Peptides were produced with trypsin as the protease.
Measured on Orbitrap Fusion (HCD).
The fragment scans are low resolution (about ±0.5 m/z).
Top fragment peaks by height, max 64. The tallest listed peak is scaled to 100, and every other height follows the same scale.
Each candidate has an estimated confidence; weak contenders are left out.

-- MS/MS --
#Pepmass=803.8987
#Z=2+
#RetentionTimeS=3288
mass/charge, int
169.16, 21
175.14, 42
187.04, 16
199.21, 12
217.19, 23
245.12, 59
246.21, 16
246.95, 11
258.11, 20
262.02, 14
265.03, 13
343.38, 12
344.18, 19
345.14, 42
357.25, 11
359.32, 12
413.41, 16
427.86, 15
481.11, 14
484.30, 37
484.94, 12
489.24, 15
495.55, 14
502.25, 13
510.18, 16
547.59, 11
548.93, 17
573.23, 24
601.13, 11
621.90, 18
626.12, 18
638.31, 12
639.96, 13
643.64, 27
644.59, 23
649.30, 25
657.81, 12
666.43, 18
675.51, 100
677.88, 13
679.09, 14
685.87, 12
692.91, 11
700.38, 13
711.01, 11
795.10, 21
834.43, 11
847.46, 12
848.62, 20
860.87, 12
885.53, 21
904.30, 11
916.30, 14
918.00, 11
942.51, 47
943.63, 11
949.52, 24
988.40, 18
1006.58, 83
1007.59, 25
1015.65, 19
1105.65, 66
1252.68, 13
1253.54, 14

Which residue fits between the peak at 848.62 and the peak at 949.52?
Subtraction gives 100.90, which matches the residue mass of threonine (T) (101.05).

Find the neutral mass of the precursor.
The neutral mass is 1605.783 Da, from (m/z − 1.00728) × 2.

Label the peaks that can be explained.
y1+ +R 175.14
y2+ +A 246.21
y3+ +V 345.14
y8+ 848.62
y9+ +T 949.52
y10+ +G 1006.58
y11+ +V 1105.65
y12+ +F 1252.68
y13++ +P 675.51
y14++ +A 711.01
b2+ +AD 187.04
b3+ +A 258.11
b5+ +PF 502.25
b2-H2O+ 169.16
b5-H2O+ 484.30
prec-H2O++ 795.10
y10+ isotope 1007.59

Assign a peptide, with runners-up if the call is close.
ADAPFVGTGM(ox)EAVVAR
Match confidence: 0.99

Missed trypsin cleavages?
None.

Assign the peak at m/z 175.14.
What appears at m/z 175.14 is y1+, namely the last residue (R), charge 1+.

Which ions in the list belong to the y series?
y1, y2, y3, y8, y9, y10, y11, y12, y13 and y14.

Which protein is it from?
DNA-directed RNA polymerase subunit beta (rpoB, A9W8N8), residues 703 to 718.